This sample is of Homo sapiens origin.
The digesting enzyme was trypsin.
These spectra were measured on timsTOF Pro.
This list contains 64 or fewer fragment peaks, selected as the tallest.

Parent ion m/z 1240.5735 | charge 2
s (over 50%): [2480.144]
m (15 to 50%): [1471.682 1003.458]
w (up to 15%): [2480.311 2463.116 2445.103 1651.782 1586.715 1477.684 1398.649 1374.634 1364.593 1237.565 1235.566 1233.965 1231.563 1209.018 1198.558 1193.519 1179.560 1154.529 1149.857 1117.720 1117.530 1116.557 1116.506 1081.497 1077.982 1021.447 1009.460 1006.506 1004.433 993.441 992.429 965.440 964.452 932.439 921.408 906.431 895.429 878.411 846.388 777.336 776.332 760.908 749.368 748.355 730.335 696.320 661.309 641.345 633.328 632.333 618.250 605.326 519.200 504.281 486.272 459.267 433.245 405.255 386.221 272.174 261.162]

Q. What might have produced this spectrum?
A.
- TAFLAEDFNPEEINLDC[Propionamide]TNPR, 0.99

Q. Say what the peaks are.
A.
- y2+, 272.174
- y3+, 386.221
- b4+, 433.245
- b5-H2O+, 486.272
- b5+, 504.281
- a6+, 605.326
- b6+, 633.328
- y5+, 661.309
- b7-H2O+, 730.335
- b7+, 748.355
- y6+, 776.332
- b8+, 895.429
- b9-NH3+, 992.429
- y8+, 1003.458
- b9+, 1009.460
- y9+, 1116.557
- y19++, 1154.529
- prec-H2O++, 1231.563
- b11+, 1235.566
- b12+, 1364.593
- y11+, 1374.634
- y12+, 1471.682
- b13+, 1477.684
- prec+, 2480.144

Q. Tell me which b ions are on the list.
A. b4, b5, b6, b7, b8, b9, b11, b12 and b13.